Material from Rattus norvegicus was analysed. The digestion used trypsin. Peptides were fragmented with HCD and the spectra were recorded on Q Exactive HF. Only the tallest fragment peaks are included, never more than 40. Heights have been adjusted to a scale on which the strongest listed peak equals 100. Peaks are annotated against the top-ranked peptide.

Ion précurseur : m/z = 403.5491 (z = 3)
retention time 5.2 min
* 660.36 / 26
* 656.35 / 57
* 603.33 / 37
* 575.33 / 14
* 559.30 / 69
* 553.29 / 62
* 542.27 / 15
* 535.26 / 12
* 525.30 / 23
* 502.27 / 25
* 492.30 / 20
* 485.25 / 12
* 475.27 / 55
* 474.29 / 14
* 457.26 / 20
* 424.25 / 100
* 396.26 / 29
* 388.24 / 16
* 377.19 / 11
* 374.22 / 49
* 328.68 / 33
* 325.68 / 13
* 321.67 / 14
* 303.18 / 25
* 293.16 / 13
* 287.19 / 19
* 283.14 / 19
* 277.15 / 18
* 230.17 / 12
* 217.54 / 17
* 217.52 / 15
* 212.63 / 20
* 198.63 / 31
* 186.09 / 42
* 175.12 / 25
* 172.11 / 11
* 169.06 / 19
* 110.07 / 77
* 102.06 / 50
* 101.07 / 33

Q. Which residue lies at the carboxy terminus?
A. Arginine (R).

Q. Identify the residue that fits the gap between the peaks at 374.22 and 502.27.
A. The gap is 128.05, which matches glutamine (Q), residue mass 128.06.

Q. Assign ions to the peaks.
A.
175.12  y1 +R
303.18  y3 +AG
374.22  y4 +A
502.27  y5 +Q
559.30  y6 +G
656.35  y7 +P
328.68  y7^2
287.19  b1 +[TMT6plex]-G
424.25  b2 +H
212.63  b2^2
553.29  b3 +E
277.15  b3^2
325.68  b4^2 +P
485.25  y5-NH3
542.27  y6-NH3
396.26  a2
525.30  a3
186.09  internal GQ
283.14  internal PGQ
101.07  imm. Q
102.06  imm. E
110.07  imm. H
230.17  cleaved tag

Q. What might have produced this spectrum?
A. [TMT6plex]-GHEPGQAAGR (near certain, 99%)